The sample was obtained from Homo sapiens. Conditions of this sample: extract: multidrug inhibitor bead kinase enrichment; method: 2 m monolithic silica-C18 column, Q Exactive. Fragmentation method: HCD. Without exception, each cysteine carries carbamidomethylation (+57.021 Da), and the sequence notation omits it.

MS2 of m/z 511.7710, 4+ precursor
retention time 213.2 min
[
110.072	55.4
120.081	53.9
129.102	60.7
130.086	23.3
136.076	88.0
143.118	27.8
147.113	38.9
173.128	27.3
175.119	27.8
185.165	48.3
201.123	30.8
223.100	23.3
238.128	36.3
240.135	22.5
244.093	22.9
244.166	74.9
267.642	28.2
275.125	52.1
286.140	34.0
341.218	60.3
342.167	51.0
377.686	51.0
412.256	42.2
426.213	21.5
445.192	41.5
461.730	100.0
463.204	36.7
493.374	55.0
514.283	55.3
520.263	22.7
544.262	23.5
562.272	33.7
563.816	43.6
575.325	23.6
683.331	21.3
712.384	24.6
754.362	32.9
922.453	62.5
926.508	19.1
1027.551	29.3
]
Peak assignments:
110.072	H immonium
129.102	y1-H2O
130.086	y1-NH3
136.076	Y immonium
147.113	y1
173.128	int TV-CO
201.123	int TV
223.100	b4-H2O++
238.128	y6+++
244.093	int ADG
244.166	y2
275.125	b2
286.140	int VAD
412.256	y4
445.192	b4-H2O
463.204	b4
514.283	y9++
544.262	b5-H2O
562.272	b5
563.816	y10++
575.325	y5
712.384	y6
926.508	y8
1027.551	y9
ID: HHSTVADGLVTTLHYPAPK 99%
Modified residues: none
Monoisotopic mass: 2043.0538 Da
Matched intensity: 58%
Cleavages seen: 11 of 18
Protein: Tyrosine-protein kinase ABL2 (ABL2, P42684)
Location: 247-265
Neutral mass: 2043.055 Da
Order not fixed by the main ion series: S3-T4, A6-L9, T12-L13, P16-A17